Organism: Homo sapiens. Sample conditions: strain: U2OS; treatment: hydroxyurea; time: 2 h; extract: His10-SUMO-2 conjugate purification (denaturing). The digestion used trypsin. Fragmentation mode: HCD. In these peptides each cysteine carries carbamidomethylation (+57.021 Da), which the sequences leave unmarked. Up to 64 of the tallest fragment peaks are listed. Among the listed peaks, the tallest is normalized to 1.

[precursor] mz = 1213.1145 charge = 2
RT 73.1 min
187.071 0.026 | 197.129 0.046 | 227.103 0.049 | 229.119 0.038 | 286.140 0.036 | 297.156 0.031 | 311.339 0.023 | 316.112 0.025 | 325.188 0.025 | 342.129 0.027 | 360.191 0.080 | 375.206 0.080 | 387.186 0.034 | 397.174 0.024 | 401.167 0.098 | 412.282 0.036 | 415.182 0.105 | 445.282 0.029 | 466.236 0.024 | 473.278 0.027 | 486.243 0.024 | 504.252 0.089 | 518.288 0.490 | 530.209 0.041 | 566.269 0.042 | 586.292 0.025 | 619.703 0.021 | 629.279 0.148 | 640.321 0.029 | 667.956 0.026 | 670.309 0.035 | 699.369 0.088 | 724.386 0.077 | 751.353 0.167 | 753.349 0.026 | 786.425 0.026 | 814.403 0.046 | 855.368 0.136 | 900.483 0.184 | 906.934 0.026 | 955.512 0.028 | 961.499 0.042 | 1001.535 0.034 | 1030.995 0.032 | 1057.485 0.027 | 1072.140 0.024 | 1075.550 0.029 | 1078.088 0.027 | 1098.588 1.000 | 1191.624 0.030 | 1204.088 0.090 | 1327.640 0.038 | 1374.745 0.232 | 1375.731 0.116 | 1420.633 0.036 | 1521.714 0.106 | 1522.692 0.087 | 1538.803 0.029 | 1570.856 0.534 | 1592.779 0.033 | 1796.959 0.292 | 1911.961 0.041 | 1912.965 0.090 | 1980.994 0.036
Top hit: VEGEVDPEPVYIPTPSVIEPMK
Conf.: 99%
Other possibilities: none in contention
PTMs: none | Chemical formula: C110H173N23O36S | Calculated mass: 2424.2134 Da | Cleavages seen: 12 of 21 | Species: Homo sapiens | Residues whose order the peaks leave open: V1-E2, P7-E8, P9-V10, Y11-I12, P15-I18, P20-K22
Ions assigned:
187.071 0.026 "internal EG" | 197.129 0.046 "internal PV" | 227.103 0.049 "internal PE" | 229.119 0.038 "b2" | 286.140 0.036 "b3" | 297.156 0.031 "?" | 311.339 0.023 "?" | 316.112 0.025 "internal EGE" | 325.188 0.025 "?" | 342.129 0.027 "internal DPE" | 360.191 0.080 "internal PVY" | 375.206 0.080 "y3" | 387.186 0.034 "a4" | 397.174 0.024 "b4-H2O" | 401.167 0.098 "internal GEVD" | 412.282 0.036 "?" | 415.182 0.105 "b4" | 445.282 0.029 "?" | 466.236 0.024 "?" | 473.278 0.027 "internal PVYI" | 486.243 0.024 "y4-H2O" | 504.252 0.089 "y4" | 518.288 0.490 "?" | 530.209 0.041 "?" | 566.269 0.042 "?" | 586.292 0.025 "internal PEPVY" | 619.703 0.021 "?" | 629.279 0.148 "b6" | 640.321 0.029 "?" | 667.956 0.026 "?" | 670.309 0.035 "?" | 699.369 0.088 "y6-NH3" | 724.386 0.077 "?" | 751.353 0.167 "?" | 753.349 0.026 "?" | 786.425 0.026 "?" | 814.403 0.046 "?" | 855.368 0.136 "b8" | 900.483 0.184 "y8" | 906.934 0.026 "?" | 955.512 0.028 "?" | 961.499 0.042 "?" | 1001.535 0.034 "y9" | 1030.995 0.032 "?" | 1057.485 0.027 "?" | 1072.140 0.024 "?" | 1075.550 0.029 "?" | 1078.088 0.027 "?" | 1098.588 1.000 "y10" | 1191.624 0.030 "?" | 1204.088 0.090 "?" | 1327.640 0.038 "b12" | 1374.745 0.232 "y12" | 1375.731 0.116 "?" | 1420.633 0.036 "?" | 1521.714 0.106 "?" | 1522.692 0.087 "?" | 1538.803 0.029 "?" | 1570.856 0.534 "y14" | 1592.779 0.033 "?" | 1796.959 0.292 "y16" | 1911.961 0.041 "y17" | 1912.965 0.090 "y17 13C" | 1980.994 0.036 "?"